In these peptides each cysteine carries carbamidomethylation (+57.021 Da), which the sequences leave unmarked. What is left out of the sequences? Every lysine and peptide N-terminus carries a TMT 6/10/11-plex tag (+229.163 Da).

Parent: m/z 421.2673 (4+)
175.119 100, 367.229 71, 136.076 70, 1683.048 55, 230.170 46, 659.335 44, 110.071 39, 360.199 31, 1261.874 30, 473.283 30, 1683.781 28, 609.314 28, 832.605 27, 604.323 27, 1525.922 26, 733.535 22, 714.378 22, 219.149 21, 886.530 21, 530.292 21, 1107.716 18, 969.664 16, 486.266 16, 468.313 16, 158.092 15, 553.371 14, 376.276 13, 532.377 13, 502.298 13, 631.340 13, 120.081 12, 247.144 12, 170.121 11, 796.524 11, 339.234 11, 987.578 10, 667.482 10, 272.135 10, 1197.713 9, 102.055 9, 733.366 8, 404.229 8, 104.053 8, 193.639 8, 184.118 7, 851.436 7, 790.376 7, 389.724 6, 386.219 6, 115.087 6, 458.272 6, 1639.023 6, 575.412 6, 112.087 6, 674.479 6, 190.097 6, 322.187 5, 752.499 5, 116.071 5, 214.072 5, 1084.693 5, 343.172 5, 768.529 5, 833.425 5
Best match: RVPLTPQEKR
Reliability: almost certain, 99%
Elemental formula: C69[13C]8H134N20[15N]2O19
Precursor mass error: -0.2 ppm
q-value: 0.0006
From protein: N-acetylgalactosaminyltransferase 7 (GALNT7, Q86SF2)
Position in protein: 364-373
Taxon: Homo sapiens
Residues whose order the peaks leave open: P3-L4, P6-E8
Peaks accounted for: {"102.055": "immonium E", "112.087": "immonium R-NH3", "158.092": "y1-NH3", "175.119": "y1", "193.639": "b1++", "230.170": "tag ion", "339.234": "b4-H2O++", "468.313": "b2-NH3", "532.377": "y2", "768.529": "a5", "796.524": "b5", "886.530": "y5", "987.578": "y6", "1197.713": "y8"}

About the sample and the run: Taxonomy: Homo sapiens. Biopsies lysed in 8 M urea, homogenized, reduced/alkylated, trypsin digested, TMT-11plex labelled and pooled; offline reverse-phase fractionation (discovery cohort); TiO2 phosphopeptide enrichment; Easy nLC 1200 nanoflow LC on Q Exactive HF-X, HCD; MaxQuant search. The sample: material: esophageal biopsy; multiplexed: Barrett's esophagus, paired adjacent normal and non-Barrett's control biopsies. Proteolysis was carried out with trypsin. Acquisition instrument: Q Exactive HF-X. The software merged each recognised isotope cluster into one peak at charge 1.